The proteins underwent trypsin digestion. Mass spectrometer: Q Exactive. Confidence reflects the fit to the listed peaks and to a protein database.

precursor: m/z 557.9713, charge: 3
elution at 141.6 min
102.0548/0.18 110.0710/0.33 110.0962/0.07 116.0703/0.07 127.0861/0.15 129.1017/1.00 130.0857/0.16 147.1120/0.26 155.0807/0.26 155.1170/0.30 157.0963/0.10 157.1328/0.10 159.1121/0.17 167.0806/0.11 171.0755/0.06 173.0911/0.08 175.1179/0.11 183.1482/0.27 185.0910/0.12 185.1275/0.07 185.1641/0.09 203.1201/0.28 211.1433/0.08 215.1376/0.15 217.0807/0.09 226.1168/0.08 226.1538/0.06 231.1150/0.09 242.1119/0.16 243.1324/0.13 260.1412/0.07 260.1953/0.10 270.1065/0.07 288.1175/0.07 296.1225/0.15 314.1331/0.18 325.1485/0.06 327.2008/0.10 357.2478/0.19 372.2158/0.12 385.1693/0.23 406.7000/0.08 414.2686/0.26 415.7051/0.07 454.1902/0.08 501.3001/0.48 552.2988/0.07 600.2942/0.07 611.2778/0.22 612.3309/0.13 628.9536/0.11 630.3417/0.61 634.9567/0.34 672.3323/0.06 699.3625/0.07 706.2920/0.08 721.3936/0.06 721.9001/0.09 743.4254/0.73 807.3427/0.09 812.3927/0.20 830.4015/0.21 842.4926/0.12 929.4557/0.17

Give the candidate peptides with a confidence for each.
VMKPSEASVIESGPLK [99%]

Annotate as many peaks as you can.
129.1017 [y1-H2O] | 743.4254 [y7] | 630.3417 [y6] | 501.3001 [y5] | 203.1201 [a2] | 147.1120 [y1] | 414.2686 [y4] | 385.1693 [PSEA internal] | 830.4015 [b8] | 812.3927 [b8-H2O] | 357.2478 [y3] | 102.0548 [Imm-E] | 314.1331 [PSE internal] | 242.1119 [SGP internal] | 130.0857 [y1-NH3] | 296.1225 [PSE-H2O internal] | 612.3309 [y6-H2O] | 842.4926 [y8] | 372.2158 [y7 2+] | 260.1953 [y2] | 721.9001 [y14 2+ iso1] | 231.1150 [b2] | 406.7000 [b8-H2O 2+] | 270.1065 [SEA-H2O internal] | 288.1175 [SEA internal] | 415.7051 [b8 2+] | 721.3936 [y14 2+] | 672.3323 [b6]

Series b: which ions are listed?
b2, b6 and b8.

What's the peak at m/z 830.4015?
The identity of the m/z 830.4015 peak is b8: the first 8 residues (VMKPSEAS), charge 1+.

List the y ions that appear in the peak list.
y1, y2, y3, y4, y5, y6, y7, y8 and y14.

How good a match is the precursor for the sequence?
The theoretical value, m/z 557.9710, yields a relative error of +0.5 ppm.